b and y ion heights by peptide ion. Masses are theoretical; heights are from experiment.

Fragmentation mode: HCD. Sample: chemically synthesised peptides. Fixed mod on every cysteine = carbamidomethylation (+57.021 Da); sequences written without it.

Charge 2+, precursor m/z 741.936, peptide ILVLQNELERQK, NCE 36
1369.780 : 30 <y11>
1256.696 : 280 <y10>
1157.627 : 509 <y9>
1044.543 : 430 <y8>
916.485 : 470 <y7>
802.442 : 130 <y6>
685.394 : 60 <y11++>
673.399 : 150 <y5>
628.852 : 110 <y10++>
579.317 : 150 <y9++>
560.315 : 80 <y4>
522.775 : 40 <y8++>
439.328 : 30 <b4>
431.272 : 140 <y3>
326.244 : 320 <b3>
275.171 : 10 <y2>
227.175 : 999 <b2>
147.113 : 30 <y1>

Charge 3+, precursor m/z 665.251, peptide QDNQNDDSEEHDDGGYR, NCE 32
1164.455 : 59 <y10>
1077.423 : 59 <y9>
948.381 : 196 <y8>
933.344 : 157 <y16++>
875.830 : 235 <y15++>
819.338 : 450 <y7>
818.809 : 137 <y14++>
754.780 : 999 <y13++>
697.758 : 685 <y12++>
682.279 : 588 <y6>
640.245 : 588 <y11++>
582.731 : 725 <y10++>
539.215 : 176 <y9++>
474.694 : 255 <y8++>
452.225 : 431 <y4>
410.173 : 490 <y7++>
395.204 : 39 <y3>
358.136 : 294 <b3>
244.093 : 196 <b2>
175.119 : 118 <y1>

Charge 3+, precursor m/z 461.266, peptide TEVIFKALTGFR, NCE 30
1052.625 : 50 <y9>
939.541 : 579 <y8>
792.473 : 460 <y7>
789.451 : 40 <b7>
664.378 : 919 <y6>
640.872 : 180 <y11++>
593.341 : 440 <y5>
576.350 : 759 <y10++>
526.816 : 350 <y9++>
480.257 : 490 <y4>
470.274 : 579 <y8++>
443.250 : 40 <b4>
396.740 : 430 <y7++>
379.209 : 250 <y3>
330.166 : 210 <b3>
240.632 : 40 <y4++>
231.098 : 999 <b2>
175.119 : 70 <y1>

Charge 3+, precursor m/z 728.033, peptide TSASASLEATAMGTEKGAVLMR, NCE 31
1435.740 : 120 <y14>
1364.703 : 80 <y13>
1263.655 : 170 <y12>
1192.618 : 190 <y11>
1061.577 : 400 <y10>
1041.022 : 90 <y21++>
1004.556 : 120 <y9>
997.506 : 440 <y20++>
961.987 : 559 <y19++>
918.471 : 609 <y18++>
903.508 : 90 <y8>
882.953 : 999 <y17++>
839.437 : 440 <y16++>
818.389 : 90 <b9>
782.895 : 889 <y15++>
718.373 : 589 <y14++>
682.855 : 380 <y13++>
646.370 : 180 <y6>
632.331 : 220 <y12++>
596.812 : 150 <y11++>
419.243 : 120 <y3>
260.124 : 90 <b3>
189.087 : 210 <b2>
175.119 : 260 <y1>

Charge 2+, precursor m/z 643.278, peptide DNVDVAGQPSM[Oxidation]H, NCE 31
1056.478 : 50 <y10>
957.409 : 330 <y9>
842.383 : 170 <y8>
743.314 : 589 <y7>
672.277 : 380 <y6>
671.299 : 20 <b7>
614.278 : 70 <b6>
543.241 : 120 <b5>
487.197 : 959 <y4>
444.173 : 410 <b4>
390.144 : 50 <y3>
329.146 : 230 <b3>
303.112 : 60 <y2>
230.077 : 999 <b2>
156.077 : 280 <y1>

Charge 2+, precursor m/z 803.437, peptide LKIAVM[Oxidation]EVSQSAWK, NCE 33
1364.688 : 340 <y12>
1273.682 : 110 <b12>
1251.604 : 649 <y11>
1180.567 : 360 <y10>
1081.498 : 460 <y9>
934.463 : 470 <y8>
900.522 : 90 <b8>
805.420 : 280 <y7>
746.895 : 320 <y13++>
706.352 : 729 <y6>
682.848 : 70 <y12++>
619.320 : 130 <y5>
590.787 : 100 <y10++>
541.253 : 110 <y9++>
525.376 : 140 <b5>
491.261 : 250 <y4>
426.307 : 200 <b4>
404.229 : 180 <y3>
355.270 : 619 <b3>
333.192 : 380 <y2>
242.186 : 999 <b2>
147.113 : 430 <y1>

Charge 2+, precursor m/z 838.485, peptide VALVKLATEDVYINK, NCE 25
1529.857 : 70 <b14>
1505.857 : 40 <y13>
1415.814 : 290 <b13>
1392.773 : 120 <y12>
1302.730 : 260 <b12>
1293.705 : 629 <y11>
1165.610 : 989 <y10>
1139.667 : 300 <b11>
1052.526 : 999 <y9>
1040.599 : 250 <b10>
981.489 : 450 <y8>
925.572 : 120 <b9>
880.441 : 160 <y7>
796.529 : 120 <b8>
788.951 : 180 <y14++>
753.432 : 310 <y13++>
751.398 : 200 <y6>
696.890 : 320 <y12++>
695.481 : 400 <b7>
651.869 : 50 <b12++>
647.356 : 519 <y11++>
636.372 : 300 <y5>
624.444 : 639 <b6>
570.337 : 100 <b11++>
537.303 : 310 <y4>
520.803 : 50 <b10++>
511.360 : 130 <b5>
383.265 : 579 <b4>
374.240 : 300 <y3>
284.197 : 989 <b3>
261.156 : 749 <y2>
171.113 : 160 <b2>
147.113 : 160 <y1>

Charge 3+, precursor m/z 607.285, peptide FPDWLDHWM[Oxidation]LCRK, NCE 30
1046.502 : 67 <y7>
911.405 : 40 <b7>
909.443 : 108 <y6>
836.890 : 675 <y12++>
788.363 : 999 <y11++>
774.346 : 27 <b6>
730.850 : 621 <y10++>
723.364 : 135 <y5>
637.810 : 243 <y9++>
581.268 : 202 <y8++>
576.329 : 108 <y4>
523.755 : 270 <y7++>
463.245 : 27 <y3>
455.225 : 148 <y6++>
360.155 : 108 <b3>
245.128 : 216 <b2>
147.113 : 108 <y1>

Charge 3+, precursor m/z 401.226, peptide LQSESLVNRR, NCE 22
544.794 : 330 <y9++>
480.765 : 999 <y8++>
437.249 : 30 <y7++>
372.727 : 40 <y6++>
242.150 : 90 <b2>

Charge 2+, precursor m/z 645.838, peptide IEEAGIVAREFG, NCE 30
1177.585 : 220 <y11>
1068.568 : 70 <b10>
1048.542 : 859 <y10>
919.500 : 689 <y9>
848.462 : 999 <y8>
791.441 : 290 <y7>
678.357 : 999 <y6>
613.319 : 50 <b6>
579.289 : 490 <y5>
508.251 : 140 <y4>
500.235 : 140 <b5>
443.214 : 50 <b4>
372.177 : 340 <b3>
243.134 : 939 <b2>
223.108 : 100 <y2>

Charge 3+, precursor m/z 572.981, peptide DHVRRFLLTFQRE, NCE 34
906.504 : 118 <y7>
793.420 : 411 <y6>
707.391 : 294 <b11++>
680.336 : 764 <y5>
643.362 : 294 <b10++>
605.341 : 235 <y9++>
579.289 : 352 <y4>
569.828 : 235 <b9++>
519.304 : 118 <b8++>
432.220 : 118 <y3>
352.162 : 118 <b3>
332.686 : 235 <b5++>
253.093 : 529 <b2>
148.060 : 999 <y1>

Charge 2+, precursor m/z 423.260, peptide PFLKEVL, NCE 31
748.460 : 370 <y6>
714.419 : 200 <b6>
615.350 : 490 <b5>
601.392 : 440 <y5>
488.308 : 559 <y4>
486.307 : 130 <b4>
360.213 : 150 <y3>
358.213 : 589 <b3>
357.713 : 420 <b6++>
308.179 : 190 <b5++>
245.128 : 999 <b2>
231.170 : 240 <y2>
132.102 : 859 <y1>

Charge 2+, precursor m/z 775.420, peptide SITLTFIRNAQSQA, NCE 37
1349.717 : 290 <y12>
1332.727 : 110 <b12>
1248.670 : 200 <y11>
1245.695 : 160 <b11>
1135.585 : 869 <y10>
1117.636 : 130 <b10>
1046.599 : 200 <b9>
1034.538 : 639 <y9>
932.556 : 90 <b8>
887.469 : 350 <y8>
774.385 : 300 <y7>
305.146 : 100 <y3>
302.171 : 699 <b3>
218.114 : 140 <y2>
201.123 : 999 <b2>